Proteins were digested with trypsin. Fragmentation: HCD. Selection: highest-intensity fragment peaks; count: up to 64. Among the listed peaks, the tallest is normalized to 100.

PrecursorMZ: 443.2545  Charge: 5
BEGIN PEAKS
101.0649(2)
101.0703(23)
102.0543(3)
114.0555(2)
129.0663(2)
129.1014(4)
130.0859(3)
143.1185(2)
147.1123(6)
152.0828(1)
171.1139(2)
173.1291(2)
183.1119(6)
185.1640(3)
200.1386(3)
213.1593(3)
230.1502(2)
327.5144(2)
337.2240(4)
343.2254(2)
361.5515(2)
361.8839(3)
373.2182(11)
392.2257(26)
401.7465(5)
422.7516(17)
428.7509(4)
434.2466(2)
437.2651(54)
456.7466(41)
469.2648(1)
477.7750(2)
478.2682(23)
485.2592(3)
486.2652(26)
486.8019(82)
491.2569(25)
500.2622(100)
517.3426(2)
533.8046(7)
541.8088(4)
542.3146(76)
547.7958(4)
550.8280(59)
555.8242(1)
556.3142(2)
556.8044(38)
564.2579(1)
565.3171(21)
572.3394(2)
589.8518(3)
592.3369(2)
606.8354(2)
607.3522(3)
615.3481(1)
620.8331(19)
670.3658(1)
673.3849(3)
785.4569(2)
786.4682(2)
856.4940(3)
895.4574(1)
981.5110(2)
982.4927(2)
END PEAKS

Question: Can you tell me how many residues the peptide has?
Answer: Residue count: 18.

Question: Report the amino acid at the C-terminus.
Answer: Lysine, written K.

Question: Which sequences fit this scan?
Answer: LRRELDESLQVAERLTRK [0.99]

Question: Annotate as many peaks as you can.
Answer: imm(Q) = 101.0703, imm(E) = 102.0543, y1-H2O = 129.1014, y1-NH3 = 130.0859, VA-CO internal = 143.1185, y1 = 147.1123, VA internal = 171.1139, y5²⁺ = 337.2240, b6²⁺ = 392.2257, y6²⁺ = 401.7465, y7-NH3²⁺ = 428.7509, y7²⁺ = 437.2651, b7²⁺ = 456.7466, y8²⁺ = 486.8019, b8-H2O²⁺ = 491.2569, b8²⁺ = 500.2622, y4 = 517.3426, y9-NH3²⁺ = 542.3146, b9-H2O²⁺ = 547.7958, y9²⁺ = 550.8280, b9²⁺ = 556.8044, b10²⁺ = 620.8331, b11²⁺ = 670.3658, y6-NH3 = 785.4569, y7-NH3 = 856.4940, b7-NH3 = 895.4574, b8-H2O = 981.5110, b8-NH3 = 982.4927